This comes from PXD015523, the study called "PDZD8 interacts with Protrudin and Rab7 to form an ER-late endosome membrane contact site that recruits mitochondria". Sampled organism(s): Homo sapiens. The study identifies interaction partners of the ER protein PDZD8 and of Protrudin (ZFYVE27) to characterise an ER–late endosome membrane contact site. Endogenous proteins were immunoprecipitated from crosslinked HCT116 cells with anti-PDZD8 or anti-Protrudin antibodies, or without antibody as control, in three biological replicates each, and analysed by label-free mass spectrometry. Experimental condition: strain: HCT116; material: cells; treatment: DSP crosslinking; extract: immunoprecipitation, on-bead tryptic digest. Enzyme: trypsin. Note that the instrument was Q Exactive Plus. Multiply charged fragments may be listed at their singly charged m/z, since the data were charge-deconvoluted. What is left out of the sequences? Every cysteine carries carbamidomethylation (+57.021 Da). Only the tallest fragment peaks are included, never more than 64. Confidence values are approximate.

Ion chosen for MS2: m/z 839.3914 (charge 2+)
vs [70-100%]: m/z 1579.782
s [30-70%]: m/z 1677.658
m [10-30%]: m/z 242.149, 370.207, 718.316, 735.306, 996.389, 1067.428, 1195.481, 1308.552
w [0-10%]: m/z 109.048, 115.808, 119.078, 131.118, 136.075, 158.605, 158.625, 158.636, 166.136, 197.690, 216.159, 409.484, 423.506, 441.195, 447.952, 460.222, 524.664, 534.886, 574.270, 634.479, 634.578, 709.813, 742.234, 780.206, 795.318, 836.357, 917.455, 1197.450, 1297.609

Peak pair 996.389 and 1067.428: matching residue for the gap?
Observed difference: 71.039. Matching residue: alanine (A). Residue mass: 71.037.

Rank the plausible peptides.
LQQLQACTGQQSCR
Certainty: 99%

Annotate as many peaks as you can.
  242.149 b2
  370.207 b3
  709.813 y12-H2O 2+
  735.306 y6
  836.357 y7
  996.389 y8
  1067.428 y9
  1195.481 y10
  1308.552 y11

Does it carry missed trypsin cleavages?
The peptide contains none.

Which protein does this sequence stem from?
Protein HEXIM2 (HEXIM2, Q96MH2), residues 234 to 247.

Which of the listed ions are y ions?
y6, y7, y8, y9, y10 and y11.